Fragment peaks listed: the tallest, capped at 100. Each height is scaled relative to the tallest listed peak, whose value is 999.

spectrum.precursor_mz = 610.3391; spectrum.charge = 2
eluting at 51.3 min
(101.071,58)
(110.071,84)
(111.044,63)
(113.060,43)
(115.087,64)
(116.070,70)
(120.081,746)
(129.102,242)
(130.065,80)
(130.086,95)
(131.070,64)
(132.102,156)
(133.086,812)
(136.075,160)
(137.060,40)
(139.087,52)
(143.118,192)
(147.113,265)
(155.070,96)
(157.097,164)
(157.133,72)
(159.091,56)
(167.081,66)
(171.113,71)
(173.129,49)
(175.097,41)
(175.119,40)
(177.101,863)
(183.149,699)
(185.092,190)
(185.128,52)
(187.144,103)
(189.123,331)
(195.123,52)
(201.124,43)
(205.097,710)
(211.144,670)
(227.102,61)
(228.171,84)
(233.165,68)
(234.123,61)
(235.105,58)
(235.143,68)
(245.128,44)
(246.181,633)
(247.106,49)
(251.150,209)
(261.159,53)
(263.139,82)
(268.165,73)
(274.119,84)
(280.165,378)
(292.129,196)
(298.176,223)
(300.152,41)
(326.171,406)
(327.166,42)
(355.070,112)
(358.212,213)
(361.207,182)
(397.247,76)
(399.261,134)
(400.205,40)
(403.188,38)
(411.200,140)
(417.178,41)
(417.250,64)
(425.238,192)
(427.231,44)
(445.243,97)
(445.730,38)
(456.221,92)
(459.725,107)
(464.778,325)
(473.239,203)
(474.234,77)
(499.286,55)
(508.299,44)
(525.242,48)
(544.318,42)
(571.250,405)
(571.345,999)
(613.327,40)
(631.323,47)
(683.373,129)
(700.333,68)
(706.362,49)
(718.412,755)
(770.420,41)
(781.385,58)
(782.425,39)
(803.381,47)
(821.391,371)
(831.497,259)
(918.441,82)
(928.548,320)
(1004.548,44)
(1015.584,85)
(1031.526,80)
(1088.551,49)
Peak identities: {"147.113": "y1", "246.181": "y2", "361.207": "y3", "571.345": "y5", "718.412": "y6", "831.497": "y7", "928.548": "y8", "464.778": "y8 2+", "1015.584": "y9", "508.299": "y9 2+", "205.097": "b2", "292.129": "b3", "129.102": "y1-H2O", "130.086": "y1-NH3", "228.171": "y2-H2O", "499.286": "y9-H2O 2+", "274.119": "b3-H2O", "631.323": "b6-H2O", "177.101": "a2", "280.165": "internal SPL-H2O", "298.176": "internal SPL", "326.171": "internal PID", "358.212": "internal PLF", "425.238": "internal PIDV", "445.243": "internal FSPL", "473.239": "internal FPID", "683.373": "internal PLFPID", "120.081": "F immonium"}
ID: GFSPLFPIDVK
Probability correct: 99%
Modifications: none; Calculated monoisotopic mass: 1218.6649 Da; Intensity explained: 52%; Measured neutral mass: 1218.664 Da; Residues whose order the peaks leave open: G1-F2, P7-I8

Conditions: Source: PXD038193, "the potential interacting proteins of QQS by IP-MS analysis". Species sampled: Arabidopsis thaliana. Experimental condition: material: anthers; time: flower stage 12-15; genotype: wild type; extract: anti-FLAG immunoprecipitation. Digested with trypsin. Peptides were fragmented with HCD and the spectra were recorded on LTQ.